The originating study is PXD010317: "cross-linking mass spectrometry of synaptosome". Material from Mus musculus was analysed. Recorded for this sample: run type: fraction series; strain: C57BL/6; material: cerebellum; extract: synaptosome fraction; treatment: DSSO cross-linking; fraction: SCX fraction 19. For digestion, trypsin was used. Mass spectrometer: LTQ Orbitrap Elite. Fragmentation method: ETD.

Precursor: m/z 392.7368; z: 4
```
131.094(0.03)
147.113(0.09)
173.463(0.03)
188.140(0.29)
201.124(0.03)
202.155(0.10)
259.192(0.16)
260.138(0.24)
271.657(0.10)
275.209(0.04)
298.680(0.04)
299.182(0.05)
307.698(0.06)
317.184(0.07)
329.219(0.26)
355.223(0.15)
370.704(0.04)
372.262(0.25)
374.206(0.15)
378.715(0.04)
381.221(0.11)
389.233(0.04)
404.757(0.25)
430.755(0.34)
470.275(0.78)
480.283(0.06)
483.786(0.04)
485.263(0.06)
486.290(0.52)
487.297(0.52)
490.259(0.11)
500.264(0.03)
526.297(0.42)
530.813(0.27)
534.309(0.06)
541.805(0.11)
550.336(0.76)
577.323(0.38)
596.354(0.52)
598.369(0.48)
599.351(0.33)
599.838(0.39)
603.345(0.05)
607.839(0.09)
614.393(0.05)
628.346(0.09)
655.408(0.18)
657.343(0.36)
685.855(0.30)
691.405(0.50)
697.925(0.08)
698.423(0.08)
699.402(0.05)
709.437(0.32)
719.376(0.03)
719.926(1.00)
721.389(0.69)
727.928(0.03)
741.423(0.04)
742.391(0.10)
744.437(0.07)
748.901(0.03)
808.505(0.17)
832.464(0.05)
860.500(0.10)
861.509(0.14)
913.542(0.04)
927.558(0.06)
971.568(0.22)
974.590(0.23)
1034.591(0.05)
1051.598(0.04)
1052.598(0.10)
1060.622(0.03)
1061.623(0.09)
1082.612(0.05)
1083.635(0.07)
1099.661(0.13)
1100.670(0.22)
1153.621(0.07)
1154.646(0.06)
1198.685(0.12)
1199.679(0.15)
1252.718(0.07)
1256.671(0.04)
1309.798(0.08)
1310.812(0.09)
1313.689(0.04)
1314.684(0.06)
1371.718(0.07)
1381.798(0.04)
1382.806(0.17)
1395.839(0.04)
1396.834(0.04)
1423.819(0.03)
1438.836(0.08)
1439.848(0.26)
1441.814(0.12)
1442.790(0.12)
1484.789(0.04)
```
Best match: LGAIHSLVYKLPEK, 99%
Chemical formula: C74H122N18O19 | Intensity explained: 58% | From protein: Oligophrenin-1 (Ophn1, Q99J31) | Species: Mus musculus
Fragment ions: 131.094 [z1] | 147.113 [y1] | 188.140 [c2] | 260.138 [z2] | 298.680 [c6++] | 355.223 [c7++] | 372.262 [c4] | 381.221 [z6++] | 404.757 [c8++] | 430.755 [z7++] | 470.275 [z4] | 480.283 [c13+++] | 486.290 [c9++] | 487.297 [z8++] | 530.813 [z9++] | 550.336 [c10++] | 596.354 [c6] | 598.369 [z5] | 614.393 [y5] | 655.408 [c12++] | 691.405 [z12++] | 709.437 [c7] | 719.926 [c13++] | 808.505 [c8] | 860.500 [z7] | 861.509 [z7+H] | 971.568 [c9] | 974.590 [z8+H] | 1060.622 [z9] | 1061.623 [z9+H] | 1099.661 [c10] | 1198.685 [z10+H] | 1199.679 [z10+H M+1] | 1309.798 [c12] | 1310.812 [c12 M+1] | 1381.798 [z12] | 1382.806 [z12+H] | 1438.836 [c13]